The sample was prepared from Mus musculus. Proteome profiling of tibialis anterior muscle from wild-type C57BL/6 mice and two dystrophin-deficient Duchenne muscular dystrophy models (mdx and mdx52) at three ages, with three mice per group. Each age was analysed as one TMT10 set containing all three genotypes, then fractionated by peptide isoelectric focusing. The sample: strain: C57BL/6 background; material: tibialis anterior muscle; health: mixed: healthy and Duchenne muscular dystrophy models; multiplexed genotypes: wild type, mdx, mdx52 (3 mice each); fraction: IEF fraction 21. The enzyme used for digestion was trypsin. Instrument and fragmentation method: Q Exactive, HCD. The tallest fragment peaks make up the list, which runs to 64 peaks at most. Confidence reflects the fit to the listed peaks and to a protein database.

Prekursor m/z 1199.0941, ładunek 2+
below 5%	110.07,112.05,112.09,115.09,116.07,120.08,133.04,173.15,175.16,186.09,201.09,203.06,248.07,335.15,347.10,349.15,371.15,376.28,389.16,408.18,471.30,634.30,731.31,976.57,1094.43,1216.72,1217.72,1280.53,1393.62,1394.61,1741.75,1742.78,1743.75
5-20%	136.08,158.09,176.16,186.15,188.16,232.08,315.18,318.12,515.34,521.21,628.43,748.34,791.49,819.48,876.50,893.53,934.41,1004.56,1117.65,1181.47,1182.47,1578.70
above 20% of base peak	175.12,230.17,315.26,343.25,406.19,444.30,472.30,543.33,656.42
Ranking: {"(+229.16)-LEALYGQLVSC(+57.02)GENLDAC(+57.02)R": "99%"}
Modifications: a TMT 6/10/11-plex tag on the N-terminus, carbamidomethylation on C11 and carbamidomethylation on C18
Explained intensity: 90%
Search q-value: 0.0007
Protein match: Fibronectin type III and SPRY domain-containing protein 2 (Fsd2, Q8BZ52)
Organism: Mus musculus
Precursor neutral mass: 2396.174 Da
Fragment ions:
175.12: y1+
335.15: y2+
406.19: y3+
521.21: y4+
634.30: y5+
748.34: y6+
934.41: y8+
1094.43: y9+
1181.47: y10+
1280.53: y11+
1393.62: y12+
1578.70: y14+
1741.75: y15+
343.25: b1+
472.30: b2+
543.33: b3+
656.42: b4+
819.48: b5+
876.50: b6+
1004.56: b7+
1117.65: b8+
1216.72: b9+
158.09: y1-NH3+
318.12: y2-NH3+
389.16: y3-NH3+
731.31: y6-NH3+
315.26: a1+
444.30: a2+
515.34: a3+
628.43: a4+
791.49: a5+
976.57: a7+
186.09: int. GQ
201.09: int. EA
232.08: int. AC(+57.02)
248.07: int. SC(+57.02)
347.10: int. C(+57.02)GE
349.15: int. YGQ
112.09: R-NH3 immonium
133.04: C(cam) immonium
136.08: Y immonium
230.17: intact tag
1182.47: y10+ iso1
1217.72: b9+ iso1
1394.61: y12+ iso1